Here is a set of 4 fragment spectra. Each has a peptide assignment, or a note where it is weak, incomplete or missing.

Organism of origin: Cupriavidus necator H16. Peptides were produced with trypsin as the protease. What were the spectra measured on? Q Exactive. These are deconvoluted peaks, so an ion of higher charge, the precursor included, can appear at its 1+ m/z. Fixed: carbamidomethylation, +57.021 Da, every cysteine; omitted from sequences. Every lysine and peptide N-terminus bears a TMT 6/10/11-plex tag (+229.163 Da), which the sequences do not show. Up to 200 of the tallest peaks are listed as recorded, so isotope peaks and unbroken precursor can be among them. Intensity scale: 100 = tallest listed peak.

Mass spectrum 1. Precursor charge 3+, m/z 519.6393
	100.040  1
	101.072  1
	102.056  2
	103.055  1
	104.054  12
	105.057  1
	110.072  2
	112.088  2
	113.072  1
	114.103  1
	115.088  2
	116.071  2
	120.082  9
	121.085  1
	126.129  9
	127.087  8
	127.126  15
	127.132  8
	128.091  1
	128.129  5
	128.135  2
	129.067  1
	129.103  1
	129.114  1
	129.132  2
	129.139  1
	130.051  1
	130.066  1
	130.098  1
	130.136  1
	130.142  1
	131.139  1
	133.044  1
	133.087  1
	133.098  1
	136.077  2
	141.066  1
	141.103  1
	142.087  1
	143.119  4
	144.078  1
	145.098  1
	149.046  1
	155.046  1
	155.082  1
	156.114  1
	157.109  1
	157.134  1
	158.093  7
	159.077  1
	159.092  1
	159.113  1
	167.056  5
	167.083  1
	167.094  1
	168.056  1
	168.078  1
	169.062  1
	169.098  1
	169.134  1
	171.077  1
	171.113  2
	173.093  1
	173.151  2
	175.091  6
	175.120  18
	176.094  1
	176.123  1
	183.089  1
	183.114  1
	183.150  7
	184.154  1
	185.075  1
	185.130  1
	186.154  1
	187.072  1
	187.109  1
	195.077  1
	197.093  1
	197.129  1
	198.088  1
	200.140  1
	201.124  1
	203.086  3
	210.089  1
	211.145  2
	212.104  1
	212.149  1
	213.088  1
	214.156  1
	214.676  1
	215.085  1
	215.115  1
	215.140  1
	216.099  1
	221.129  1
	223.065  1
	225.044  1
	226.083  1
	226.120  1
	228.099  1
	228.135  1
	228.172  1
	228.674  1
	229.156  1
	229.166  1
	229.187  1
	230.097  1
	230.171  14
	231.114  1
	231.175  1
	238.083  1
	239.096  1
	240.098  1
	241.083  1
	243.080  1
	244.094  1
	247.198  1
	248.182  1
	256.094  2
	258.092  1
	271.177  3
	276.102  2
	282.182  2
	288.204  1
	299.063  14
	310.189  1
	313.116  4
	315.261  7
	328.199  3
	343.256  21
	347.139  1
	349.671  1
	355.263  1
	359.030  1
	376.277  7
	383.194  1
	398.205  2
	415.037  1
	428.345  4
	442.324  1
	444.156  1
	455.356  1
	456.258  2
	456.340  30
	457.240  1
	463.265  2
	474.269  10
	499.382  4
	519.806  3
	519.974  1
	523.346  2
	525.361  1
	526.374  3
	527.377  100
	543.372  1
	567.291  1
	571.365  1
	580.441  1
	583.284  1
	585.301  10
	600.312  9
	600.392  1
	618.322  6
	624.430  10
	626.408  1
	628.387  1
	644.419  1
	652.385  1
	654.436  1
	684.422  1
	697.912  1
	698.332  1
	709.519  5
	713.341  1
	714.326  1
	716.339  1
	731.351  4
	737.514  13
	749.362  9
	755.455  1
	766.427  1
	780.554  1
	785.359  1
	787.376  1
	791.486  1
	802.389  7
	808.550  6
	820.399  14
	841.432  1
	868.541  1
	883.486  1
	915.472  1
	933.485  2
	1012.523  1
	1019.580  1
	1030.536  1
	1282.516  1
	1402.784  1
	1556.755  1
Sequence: IVTTFNEFK (prob. 0.90)
Calculated mass: 1555.9016 Da
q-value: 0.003
Source protein: site-specific DNA-methyltransferase (adenine-specific) (H16_A0004, Q0KFR5)
Labelled peaks:
ion	m/z
b_1	343.256
reporter ion	127.126
tag ion	230.171
immonium F	120.082
reporter ion	126.129
reporter ion	127.132
a_1	315.261
y_1	376.277
reporter ion	128.129
y_2	523.346
immonium E	102.056
reporter ion	129.132
reporter ion	128.135
b_4	644.419
b_2	442.324
b_4-H2O	626.408
b_3	543.372
reporter ion	129.139
reporter ion	130.136
b_3-H2O	525.361
reporter ion	130.142
immonium F 13C	121.085
reporter ion	131.139
tag ion 13C	231.175
y_3	652.385
y_4	766.427
b_5	791.486

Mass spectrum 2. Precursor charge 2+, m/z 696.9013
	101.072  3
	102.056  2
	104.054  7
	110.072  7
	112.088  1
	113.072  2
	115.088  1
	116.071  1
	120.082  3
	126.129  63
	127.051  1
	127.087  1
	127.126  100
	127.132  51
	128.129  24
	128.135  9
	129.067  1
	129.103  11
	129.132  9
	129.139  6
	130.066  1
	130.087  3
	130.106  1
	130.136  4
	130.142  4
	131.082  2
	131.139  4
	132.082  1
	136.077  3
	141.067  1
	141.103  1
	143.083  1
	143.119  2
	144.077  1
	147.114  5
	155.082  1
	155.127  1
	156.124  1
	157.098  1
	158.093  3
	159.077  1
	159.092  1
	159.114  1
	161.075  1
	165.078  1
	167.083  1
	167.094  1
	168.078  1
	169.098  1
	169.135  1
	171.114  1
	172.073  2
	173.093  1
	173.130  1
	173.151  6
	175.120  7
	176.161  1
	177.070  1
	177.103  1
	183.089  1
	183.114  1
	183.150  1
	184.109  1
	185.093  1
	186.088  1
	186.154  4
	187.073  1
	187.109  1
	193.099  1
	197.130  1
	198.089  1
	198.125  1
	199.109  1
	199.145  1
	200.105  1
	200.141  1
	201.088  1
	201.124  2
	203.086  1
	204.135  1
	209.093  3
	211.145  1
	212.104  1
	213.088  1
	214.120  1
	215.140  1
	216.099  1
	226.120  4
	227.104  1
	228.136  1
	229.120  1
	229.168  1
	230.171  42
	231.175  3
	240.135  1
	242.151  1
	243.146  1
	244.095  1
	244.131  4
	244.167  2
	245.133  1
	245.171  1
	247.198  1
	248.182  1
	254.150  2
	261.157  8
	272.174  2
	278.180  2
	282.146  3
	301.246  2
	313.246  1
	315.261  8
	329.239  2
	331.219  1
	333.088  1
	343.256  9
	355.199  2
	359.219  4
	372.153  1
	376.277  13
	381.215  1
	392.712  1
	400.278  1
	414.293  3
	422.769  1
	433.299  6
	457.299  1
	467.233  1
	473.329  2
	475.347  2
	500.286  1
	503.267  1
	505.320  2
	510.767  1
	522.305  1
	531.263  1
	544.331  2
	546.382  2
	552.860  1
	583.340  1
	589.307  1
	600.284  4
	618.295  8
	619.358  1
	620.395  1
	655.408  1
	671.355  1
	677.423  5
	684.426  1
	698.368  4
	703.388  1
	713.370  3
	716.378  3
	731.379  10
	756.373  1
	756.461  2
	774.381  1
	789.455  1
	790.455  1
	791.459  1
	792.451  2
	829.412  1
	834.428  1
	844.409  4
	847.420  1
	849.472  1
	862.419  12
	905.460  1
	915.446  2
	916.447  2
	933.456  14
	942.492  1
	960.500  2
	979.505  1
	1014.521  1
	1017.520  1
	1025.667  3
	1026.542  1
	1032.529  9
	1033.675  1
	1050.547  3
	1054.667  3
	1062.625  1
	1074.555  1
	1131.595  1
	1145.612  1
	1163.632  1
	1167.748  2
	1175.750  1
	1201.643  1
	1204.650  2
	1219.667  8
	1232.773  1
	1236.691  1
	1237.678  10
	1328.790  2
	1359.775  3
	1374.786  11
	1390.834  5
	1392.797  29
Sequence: IANGDM[+15.9949]LGK (prob. 0.95)
Calculated mass: 1391.7848 Da
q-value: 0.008
Source protein: Malate dehydrogenase (mdh, Q0K8F5)
Labelled peaks:
ion	m/z
reporter ion	127.126
reporter ion	126.129
reporter ion	127.132
tag ion	230.171
prec	1392.797
reporter ion	128.129
y_1	376.277
reporter ion	128.135
b_1	343.256
reporter ion	129.132
y_8-H2O	1032.529
a_1	315.261
immonium M	104.054
y_2	433.299
reporter ion	129.139
reporter ion	130.142
reporter ion	130.136
reporter ion	131.139
b_2	414.293
tag ion 13C	231.175
y_8	1050.547
y_3	546.382
b_7	960.500
b_8	1017.520
b_6	847.420
b_6-H2O	829.412
b_7-H2O	942.492
y_7	979.505

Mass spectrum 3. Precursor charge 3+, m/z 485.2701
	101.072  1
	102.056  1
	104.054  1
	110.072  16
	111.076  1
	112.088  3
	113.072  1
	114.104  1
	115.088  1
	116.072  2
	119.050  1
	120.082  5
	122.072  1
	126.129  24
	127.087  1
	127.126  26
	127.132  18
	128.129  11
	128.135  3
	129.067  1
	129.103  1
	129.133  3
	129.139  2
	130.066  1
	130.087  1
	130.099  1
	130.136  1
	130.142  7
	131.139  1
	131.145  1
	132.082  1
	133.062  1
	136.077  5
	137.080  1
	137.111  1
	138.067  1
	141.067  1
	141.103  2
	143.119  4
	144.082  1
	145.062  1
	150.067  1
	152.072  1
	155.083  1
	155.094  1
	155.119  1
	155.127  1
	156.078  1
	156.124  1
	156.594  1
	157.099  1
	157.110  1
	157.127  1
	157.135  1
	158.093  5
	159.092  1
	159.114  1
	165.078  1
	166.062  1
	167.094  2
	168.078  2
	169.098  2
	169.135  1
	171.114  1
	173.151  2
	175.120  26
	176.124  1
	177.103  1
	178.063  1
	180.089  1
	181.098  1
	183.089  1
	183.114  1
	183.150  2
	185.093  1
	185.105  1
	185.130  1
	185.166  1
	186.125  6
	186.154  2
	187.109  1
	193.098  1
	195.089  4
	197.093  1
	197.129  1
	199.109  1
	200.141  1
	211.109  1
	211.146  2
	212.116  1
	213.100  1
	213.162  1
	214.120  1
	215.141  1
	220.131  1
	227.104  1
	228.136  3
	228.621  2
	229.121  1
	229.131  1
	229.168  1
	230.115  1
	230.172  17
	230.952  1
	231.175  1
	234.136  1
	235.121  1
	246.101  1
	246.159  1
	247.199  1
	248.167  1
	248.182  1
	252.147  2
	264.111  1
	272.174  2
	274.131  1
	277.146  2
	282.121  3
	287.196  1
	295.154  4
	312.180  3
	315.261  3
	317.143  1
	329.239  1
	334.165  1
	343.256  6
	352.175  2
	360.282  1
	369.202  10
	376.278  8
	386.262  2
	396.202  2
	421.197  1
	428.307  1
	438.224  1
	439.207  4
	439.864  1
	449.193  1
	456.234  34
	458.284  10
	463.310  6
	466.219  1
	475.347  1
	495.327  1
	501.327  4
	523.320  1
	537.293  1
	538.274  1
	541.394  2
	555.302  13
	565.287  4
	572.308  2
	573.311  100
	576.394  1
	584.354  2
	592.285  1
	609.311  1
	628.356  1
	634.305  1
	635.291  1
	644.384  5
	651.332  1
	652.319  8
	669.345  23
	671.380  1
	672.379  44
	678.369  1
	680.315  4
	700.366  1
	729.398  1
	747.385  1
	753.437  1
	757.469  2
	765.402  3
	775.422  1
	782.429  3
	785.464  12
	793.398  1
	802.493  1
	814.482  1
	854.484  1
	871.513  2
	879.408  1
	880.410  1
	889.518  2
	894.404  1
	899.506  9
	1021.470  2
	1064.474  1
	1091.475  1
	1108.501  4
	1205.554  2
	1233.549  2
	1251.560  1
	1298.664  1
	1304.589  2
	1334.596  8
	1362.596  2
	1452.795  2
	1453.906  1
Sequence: IDDVLNVSGHR (prob. 0.50); alternatively IDDVINVSGHR (prob. 0.50)
Labelled peaks for the first candidate:
ion	m/z
b_3	573.311
b_4	672.379
y_4	456.234
y_1	175.120
reporter ion	127.126
reporter ion	126.129
y_6	669.345
reporter ion	127.132
tag ion	230.172
immonium H	110.072
y_5	555.302
b_5	785.464
reporter ion	128.129
b_2	458.284
y_3	369.202
b_6	899.506
y_6-NH3	652.319
reporter ion	130.142
b_1	343.256
NV-CO internal	186.125
a_4	644.384
y_1-NH3	158.093
y_4-NH3	439.207
y_2-NH3	295.154
GH internal	195.089
y_7	782.429
LN internal	228.136
immonium R-NH3	112.088
reporter ion	128.135
reporter ion	129.133
y_7-NH3	765.402
a_1	315.261
SGH internal	282.121
y_2	312.180
VS-H2O internal	169.098
GH-CO internal	167.094
y_3-NH3	352.175
a_6	871.513
a_5	757.469
reporter ion	129.139
y_4²⁺	228.621
SGH-H2O internal	264.111
y_5-H2O	537.293
NV internal	214.120
y_3²⁺	185.105
y_4-H2O	438.224
y_1-H2O	157.110
y_1 13C	176.124
y_5-NH3	538.274
tag ion 13C	231.175
y_2²⁺	156.594
reporter ion	131.139
VS internal	187.109
y_6-H2O	651.332
VS-CO internal	159.114
immonium H 13C	111.076
VL-CO internal	185.166
LN-CO internal	200.141
y_4²⁺ 13C	229.121
SG internal	145.062
VL internal	213.162
reporter ion	131.145
reporter ion	130.136

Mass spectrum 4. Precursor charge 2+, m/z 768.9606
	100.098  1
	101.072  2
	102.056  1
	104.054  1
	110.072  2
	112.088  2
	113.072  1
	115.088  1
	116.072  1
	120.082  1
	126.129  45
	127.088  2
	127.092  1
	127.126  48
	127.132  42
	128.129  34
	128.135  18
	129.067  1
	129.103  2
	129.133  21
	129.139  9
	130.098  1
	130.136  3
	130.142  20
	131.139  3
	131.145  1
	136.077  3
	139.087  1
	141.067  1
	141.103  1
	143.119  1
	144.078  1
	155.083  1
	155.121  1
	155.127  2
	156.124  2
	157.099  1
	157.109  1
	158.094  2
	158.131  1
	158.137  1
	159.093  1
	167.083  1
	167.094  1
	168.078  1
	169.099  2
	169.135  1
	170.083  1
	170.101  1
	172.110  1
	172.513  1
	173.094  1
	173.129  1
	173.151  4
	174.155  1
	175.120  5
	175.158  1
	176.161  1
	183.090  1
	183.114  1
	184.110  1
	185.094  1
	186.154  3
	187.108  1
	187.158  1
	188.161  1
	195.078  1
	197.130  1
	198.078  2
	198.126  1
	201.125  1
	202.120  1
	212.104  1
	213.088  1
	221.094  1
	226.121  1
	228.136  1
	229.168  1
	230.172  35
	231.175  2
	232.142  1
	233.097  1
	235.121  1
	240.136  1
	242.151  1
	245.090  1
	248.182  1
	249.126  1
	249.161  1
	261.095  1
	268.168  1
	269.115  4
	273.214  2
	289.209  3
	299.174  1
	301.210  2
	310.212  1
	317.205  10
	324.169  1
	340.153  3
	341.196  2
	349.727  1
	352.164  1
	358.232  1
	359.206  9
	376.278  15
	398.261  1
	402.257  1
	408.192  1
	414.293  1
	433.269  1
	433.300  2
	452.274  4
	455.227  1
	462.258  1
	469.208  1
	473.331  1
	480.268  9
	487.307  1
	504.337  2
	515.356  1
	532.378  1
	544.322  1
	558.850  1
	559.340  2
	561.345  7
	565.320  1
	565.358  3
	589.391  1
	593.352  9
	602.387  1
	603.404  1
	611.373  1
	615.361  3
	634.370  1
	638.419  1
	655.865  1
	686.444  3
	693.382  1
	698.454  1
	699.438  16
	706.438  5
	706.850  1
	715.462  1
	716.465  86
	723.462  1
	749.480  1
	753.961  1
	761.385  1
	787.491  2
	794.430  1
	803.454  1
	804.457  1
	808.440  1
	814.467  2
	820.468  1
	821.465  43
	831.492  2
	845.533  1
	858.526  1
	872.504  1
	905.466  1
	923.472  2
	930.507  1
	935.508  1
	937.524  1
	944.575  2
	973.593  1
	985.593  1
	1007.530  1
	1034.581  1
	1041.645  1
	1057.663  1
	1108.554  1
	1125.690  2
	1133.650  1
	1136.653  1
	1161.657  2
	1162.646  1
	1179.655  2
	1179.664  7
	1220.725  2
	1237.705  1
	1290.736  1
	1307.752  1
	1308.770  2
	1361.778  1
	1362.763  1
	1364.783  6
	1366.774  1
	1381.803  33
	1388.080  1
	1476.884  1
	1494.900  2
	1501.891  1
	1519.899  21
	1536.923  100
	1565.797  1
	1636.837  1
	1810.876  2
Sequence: SYLLDPSRK (prob. 0.99)
Calculated mass: 1535.9077 Da
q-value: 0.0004
Source protein: 3-methyl-2-oxobutanoate hydroxymethyltransferase (panB, Q0K762)
Labelled peaks:
ion	m/z
prec	1536.923
y_4	716.465
reporter ion	127.126
reporter ion	126.129
b_5	821.465
reporter ion	127.132
tag ion	230.172
reporter ion	128.129
reporter ion	129.133
reporter ion	130.142
reporter ion	128.135
y_4-NH3	699.438
y_1	376.278
b_1	317.205
b_3	593.352
b_2	480.268
reporter ion	129.139
b_4	706.438
a_2	452.274
a_1	289.209
a_3	565.358
reporter ion	131.139
reporter ion	130.136
immonium Y	136.077
tag ion 13C	231.175
immonium R-NH3	112.088
y_5	831.492
y_8	1220.725
PSR internal	341.196
y_6	944.575
b_8	1161.657
y_5-NH3	814.467
y_2	532.378
y_4-H2O	698.454
y_4-H2O²⁺	349.727
PS internal	185.094
y_7	1057.663
b_2-H2O	462.258
y_3-NH3	602.387
y_2-NH3	515.356
PS-H2O internal	167.083
a_8	1133.650
b_5-H2O	803.454
reporter ion	131.145
PS-CO internal	157.099
DP internal	213.088